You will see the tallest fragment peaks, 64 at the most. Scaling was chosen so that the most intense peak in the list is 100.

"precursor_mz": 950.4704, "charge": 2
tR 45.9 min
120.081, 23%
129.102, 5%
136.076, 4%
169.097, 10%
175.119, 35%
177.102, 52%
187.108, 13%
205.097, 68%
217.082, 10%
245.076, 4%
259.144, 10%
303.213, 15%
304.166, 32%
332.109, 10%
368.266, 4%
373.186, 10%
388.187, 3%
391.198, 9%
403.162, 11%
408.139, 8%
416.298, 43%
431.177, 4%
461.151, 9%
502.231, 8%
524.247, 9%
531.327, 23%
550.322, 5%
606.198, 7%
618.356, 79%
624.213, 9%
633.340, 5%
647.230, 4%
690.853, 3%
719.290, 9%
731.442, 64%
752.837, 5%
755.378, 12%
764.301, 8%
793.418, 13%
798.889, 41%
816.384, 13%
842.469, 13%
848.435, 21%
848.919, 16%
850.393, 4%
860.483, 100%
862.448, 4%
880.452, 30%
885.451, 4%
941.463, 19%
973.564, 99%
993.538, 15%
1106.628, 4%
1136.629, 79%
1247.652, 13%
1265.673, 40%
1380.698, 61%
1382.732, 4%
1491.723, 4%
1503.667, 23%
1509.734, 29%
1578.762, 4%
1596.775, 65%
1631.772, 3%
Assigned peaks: 175.119 y1 +R; 303.213 y2 +K; 416.298 y3 +I; 531.327 y4 +D; 618.356 y5 +S; 731.442 y6 +I; 860.483 y7 +E; 973.564 y8 +L; 1136.629 y9 +Y; 1265.673 y10 +E; 633.340 y10²⁺; 1380.698 y11 +D; 690.853 y11²⁺; 1509.734 y12 +E; 755.378 y12²⁺; 1596.775 y13 +S; 798.889 y13²⁺; 205.097 b2 +GF; 304.166 b3 +V; 391.198 b4 +S; 842.469 y7-H2O; 1247.652 y10-H2O; 1491.723 y12-H2O; 1578.762 y13-H2O; 373.186 b4-H2O; 502.231 b5-H2O; 177.102 a2; 941.463 precursor-H2O²⁺; 169.097 internal VS-H2O; 187.108 internal VS; 217.082 internal SE; 245.076 internal ED; 332.109 internal SED; 408.139 internal DEY; 431.177 internal VSED; 461.151 internal SEDE; 120.081 immonium F; 136.076 immonium Y
Shortlist:
- GFVSEDEYLEISDIKR | 0.99
Mods: none; Elemental formula: C84H130N20O30; Precursor error: +0.0 ppm; Cleavages seen: 14 of 15; From protein: Opioid-binding protein/cell adhesion molecule (OPCML, Q14982); Residues: 179-194; Organism: Homo sapiens; Precursor neutral mass: 1898.926 Da

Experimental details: The sample originates from Homo sapiens. The data were collected using HCD fragmentation.